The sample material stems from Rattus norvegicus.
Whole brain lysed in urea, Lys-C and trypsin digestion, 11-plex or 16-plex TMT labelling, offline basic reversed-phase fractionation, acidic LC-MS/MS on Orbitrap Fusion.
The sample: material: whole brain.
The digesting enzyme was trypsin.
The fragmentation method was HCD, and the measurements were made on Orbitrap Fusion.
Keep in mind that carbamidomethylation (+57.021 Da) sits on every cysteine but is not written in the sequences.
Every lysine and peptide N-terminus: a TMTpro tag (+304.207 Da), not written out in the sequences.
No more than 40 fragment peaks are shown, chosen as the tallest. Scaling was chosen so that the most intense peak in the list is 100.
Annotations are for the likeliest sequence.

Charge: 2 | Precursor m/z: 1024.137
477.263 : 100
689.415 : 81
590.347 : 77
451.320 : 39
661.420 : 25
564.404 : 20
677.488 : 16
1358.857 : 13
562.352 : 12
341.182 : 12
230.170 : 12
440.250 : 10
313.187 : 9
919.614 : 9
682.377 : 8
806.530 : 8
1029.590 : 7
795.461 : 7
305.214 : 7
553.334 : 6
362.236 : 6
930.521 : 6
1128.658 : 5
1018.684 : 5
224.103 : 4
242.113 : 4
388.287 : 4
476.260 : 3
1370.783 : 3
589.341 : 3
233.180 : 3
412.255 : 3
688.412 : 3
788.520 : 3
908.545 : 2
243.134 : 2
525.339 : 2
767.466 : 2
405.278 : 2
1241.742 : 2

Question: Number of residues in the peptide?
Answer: 14 residues in total.

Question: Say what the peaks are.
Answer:
451.32: y1
564.40: y2
677.49: y3
806.53: y4
919.61: y5
1018.68: y6
1358.86: y10
362.24: b1
477.26: b2
590.35: b3
689.42: b4
930.52: b7
1029.59: b8
1128.66: b9
1241.74: b10
1370.78: b11
788.52: y4-H2O
562.35: a3
661.42: a4
224.10: internal PSG-H2O
242.11: internal PSG
243.13: internal LE
341.18: internal VPSG
440.25: internal PSGVV
553.33: internal PSGVVL
305.21: tag ion

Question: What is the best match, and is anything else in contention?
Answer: GDLVPSGVVLELLK
Chance of being right: 99%

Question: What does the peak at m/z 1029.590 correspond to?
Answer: The ion at m/z 1029.590 is b8, corresponding to the first 8 residues (GDLVPSGV), charge 1+.

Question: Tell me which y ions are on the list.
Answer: y1, y2, y3, y4, y5, y6 and y10.